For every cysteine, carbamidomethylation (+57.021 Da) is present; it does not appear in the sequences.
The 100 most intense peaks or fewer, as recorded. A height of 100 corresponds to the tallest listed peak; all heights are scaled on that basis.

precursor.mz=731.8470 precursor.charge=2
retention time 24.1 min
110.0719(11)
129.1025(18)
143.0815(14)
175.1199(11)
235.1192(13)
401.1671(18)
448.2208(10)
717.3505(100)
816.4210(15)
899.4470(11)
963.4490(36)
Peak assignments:
* 175.12 = y1
* 448.22 = y4
* 717.35 = y7
* 816.42 = y8
* 963.45 = y9
* 143.08 = b2
* 401.17 = b4
Leading candidate: AAEEVM[Oxidation]VPATSGER
Assignment confidence: 99%
Modified residues: oxidation on M6 | Chemical formula: C59H99N17O24S | Calculated mass: 1461.6770 Da | Precursor error: +1.7 ppm | Share of listed intensity explained: 79% | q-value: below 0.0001 | Stretches of unproven order: P8-T10, S11-E13

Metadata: Taxonomy: Microbacterium sp. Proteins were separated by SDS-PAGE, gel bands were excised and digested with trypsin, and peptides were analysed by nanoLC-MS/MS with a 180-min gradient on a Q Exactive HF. Recorded for this sample: strain: HG3. Digestion of the proteins employed trypsin. Spectra were acquired on Q Exactive HF.